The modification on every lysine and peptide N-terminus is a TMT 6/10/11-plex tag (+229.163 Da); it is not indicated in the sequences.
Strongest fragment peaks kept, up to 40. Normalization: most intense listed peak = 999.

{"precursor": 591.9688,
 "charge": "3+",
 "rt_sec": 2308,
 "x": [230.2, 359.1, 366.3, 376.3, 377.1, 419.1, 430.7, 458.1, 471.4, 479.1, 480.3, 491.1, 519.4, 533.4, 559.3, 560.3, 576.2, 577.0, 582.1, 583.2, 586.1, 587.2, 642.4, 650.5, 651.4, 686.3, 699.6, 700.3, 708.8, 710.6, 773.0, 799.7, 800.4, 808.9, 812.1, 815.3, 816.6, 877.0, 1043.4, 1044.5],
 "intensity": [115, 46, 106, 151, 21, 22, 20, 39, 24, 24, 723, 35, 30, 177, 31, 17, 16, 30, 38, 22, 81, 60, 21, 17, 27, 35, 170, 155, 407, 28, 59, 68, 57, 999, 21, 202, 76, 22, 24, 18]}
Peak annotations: nothing assigned
Suggested sequence: unknown
Observed mass: 1772.885 Da

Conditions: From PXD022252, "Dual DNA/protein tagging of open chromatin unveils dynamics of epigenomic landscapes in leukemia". Taxon: Homo sapiens. Biotin-labelled nuclear lysates enriched on streptavidin beads, on-bead LysC/trypsin digestion, TMT labelling, pooling, basic reversed-phase fractionation into 24 fractions; nanoLC on Accucore C18, Orbitrap Fusion with SPS-MS3 TMT quantification. Experimental condition: material: nuclear lysate; extract: streptavidin enrichment of biotin-tagged chromatin proteins. Digestion was done with trypsin. Note that the data were acquired on LTQ Orbitrap with CID fragmentation. Expect fragment mass errors of up to 0.5 m/z.